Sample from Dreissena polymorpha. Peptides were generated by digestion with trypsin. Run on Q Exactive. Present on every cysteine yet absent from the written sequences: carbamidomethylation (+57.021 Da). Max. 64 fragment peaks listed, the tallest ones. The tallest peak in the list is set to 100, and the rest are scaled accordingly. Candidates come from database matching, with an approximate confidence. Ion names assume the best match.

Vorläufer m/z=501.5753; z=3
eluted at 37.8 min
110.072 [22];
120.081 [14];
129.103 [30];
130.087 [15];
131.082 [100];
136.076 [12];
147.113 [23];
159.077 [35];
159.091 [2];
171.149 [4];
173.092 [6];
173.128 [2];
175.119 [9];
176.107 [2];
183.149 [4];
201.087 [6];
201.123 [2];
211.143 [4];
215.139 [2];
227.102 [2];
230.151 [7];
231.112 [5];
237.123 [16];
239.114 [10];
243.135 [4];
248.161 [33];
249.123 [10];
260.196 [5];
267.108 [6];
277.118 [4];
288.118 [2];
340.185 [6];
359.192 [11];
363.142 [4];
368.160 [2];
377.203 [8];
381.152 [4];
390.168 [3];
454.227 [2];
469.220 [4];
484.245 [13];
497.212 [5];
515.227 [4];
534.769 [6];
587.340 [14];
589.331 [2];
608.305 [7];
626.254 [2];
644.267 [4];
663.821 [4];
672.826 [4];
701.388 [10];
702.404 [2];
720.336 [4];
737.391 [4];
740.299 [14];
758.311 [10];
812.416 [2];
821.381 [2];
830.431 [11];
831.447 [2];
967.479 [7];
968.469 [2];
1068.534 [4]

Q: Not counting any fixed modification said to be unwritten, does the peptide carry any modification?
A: Nope.

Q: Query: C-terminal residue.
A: K (lysine).

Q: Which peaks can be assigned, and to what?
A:
147.113,y1
248.161,y2
377.203,y3
587.340,y5
701.388,y6
830.431,y7
967.479,y8
484.245,y8^2
1068.534,y9
534.769,y9^2
608.305,y10^2
672.826,y11^2
159.077,b2
288.118,b3
129.103,y1-H2O
130.087,y1-NH3
230.151,y2-H2O
359.192,y3-H2O
812.416,y7-H2O
663.821,y11-H2O^2
131.082,a2
173.092,internal AE-CO
183.149,internal PL-CO
201.087,internal AE
211.143,internal PL
215.139,internal LE-CO
231.112,internal FT-H2O
239.114,internal TH
243.135,internal LE
249.123,internal FT
267.108,internal HE
277.118,internal EF
340.185,internal PLE
363.142,internal HEN-H2O
381.152,internal HEN
454.227,internal ENPL
515.227,internal EFTH
110.072,imm(H)
120.081,imm(F)

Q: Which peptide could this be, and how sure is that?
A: SAEFTHENPLETK, 99%

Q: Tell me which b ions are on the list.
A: b2 and b3.

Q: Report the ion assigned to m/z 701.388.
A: m/z 701.388 is labelled y6, which refers to the last 6 residues (NPLETK), charge 1+.

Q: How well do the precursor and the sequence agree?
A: Taking 501.5756 as the calculated m/z, the error equals -0.5 ppm.

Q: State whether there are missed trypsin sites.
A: There are none.